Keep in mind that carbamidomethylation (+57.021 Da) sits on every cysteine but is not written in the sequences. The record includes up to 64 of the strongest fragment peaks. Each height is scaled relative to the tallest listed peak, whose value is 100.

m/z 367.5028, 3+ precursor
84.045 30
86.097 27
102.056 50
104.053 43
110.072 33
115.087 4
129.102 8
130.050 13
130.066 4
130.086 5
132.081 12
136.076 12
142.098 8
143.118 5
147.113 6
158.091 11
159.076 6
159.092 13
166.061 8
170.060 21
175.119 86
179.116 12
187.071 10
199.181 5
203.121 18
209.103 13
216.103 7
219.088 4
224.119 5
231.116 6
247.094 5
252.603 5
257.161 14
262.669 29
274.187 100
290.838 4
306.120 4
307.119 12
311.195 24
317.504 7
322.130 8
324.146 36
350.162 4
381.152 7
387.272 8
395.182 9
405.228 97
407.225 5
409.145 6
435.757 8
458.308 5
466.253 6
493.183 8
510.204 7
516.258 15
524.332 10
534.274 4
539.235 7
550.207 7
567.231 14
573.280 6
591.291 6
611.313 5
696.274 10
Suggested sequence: WHADGEMVR
How sure: confident, 99%
Modifications: none | Error: -0.3 ppm | Share of listed intensity explained: 66% | Bond coverage: 7 of 8 | Observed mass: 1099.487 Da | Order not shown by the fragments: W1-H2
Explained peaks:
y1 +R	175.119
y2 +V	274.187
y3 +M	405.228
y3^2	203.121
y4 +E	534.274
y5 +G	591.291
b2 +WH	324.146
b3 +A	395.182
b4 +D	510.204
b5 +G	567.231
b6 +E	696.274
y1-NH3	158.091
y2-NH3	257.161
y4-H2O	516.258
y5-H2O	573.280
a5	539.235
internal AD-CO	159.076
internal AD	187.071
internal HA	209.103
internal MV	231.116
internal HADG	381.152
immonium E-H2O	84.045
immonium E	102.056
immonium M	104.053
immonium H	110.072
immonium W	159.092

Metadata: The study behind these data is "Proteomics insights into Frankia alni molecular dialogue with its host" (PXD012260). Sample origin: Frankia alni ACN14a. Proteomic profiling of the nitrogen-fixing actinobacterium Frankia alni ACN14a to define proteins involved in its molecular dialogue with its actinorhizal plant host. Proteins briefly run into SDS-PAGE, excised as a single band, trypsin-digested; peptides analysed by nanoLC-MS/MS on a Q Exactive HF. Sample details: strain: ACN14a. Protease: trypsin.